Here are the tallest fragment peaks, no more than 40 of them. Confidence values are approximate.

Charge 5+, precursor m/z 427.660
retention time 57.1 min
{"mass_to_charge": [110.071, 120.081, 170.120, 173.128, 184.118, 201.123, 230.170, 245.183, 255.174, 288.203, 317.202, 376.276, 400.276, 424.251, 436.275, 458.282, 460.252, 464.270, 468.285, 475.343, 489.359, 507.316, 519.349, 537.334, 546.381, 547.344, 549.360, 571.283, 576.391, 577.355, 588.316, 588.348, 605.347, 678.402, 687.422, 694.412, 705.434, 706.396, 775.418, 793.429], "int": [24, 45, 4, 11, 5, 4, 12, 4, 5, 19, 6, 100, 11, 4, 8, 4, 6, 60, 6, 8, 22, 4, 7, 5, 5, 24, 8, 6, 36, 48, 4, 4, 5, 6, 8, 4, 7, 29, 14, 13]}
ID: [TMT6plex]-HGILQFLHIYHAVK[TMT6plex] - firm
Modifications: a TMT 6/10/11-plex tag on the N-terminus and a TMT 6/10/11-plex tag on K14 | Formula: C97[13C]8H162N24[15N]2O21 | Intensity explained: 35% | Order not fixed by the main ion series: L4-H8, I9-H11
Identified fragments: 110.071 is imm H; 120.081 is imm F; 184.118 is b1++; 230.170 is tag ion; 376.276 is y1; 424.251 is b2; 475.343 is y2; 537.334 is b3; 546.381 is y3; 588.348 is b8++

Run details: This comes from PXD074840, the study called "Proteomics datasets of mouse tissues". The sample under study is from Mus musculus. Recorded for this sample: strain: C57BL/6N; sex: male and female mixed in TMT set. Proteins were subjected to digestion with trypsin. Tandem mass spectra were obtained on Orbitrap Exploris 240 by means of HCD fragmentation.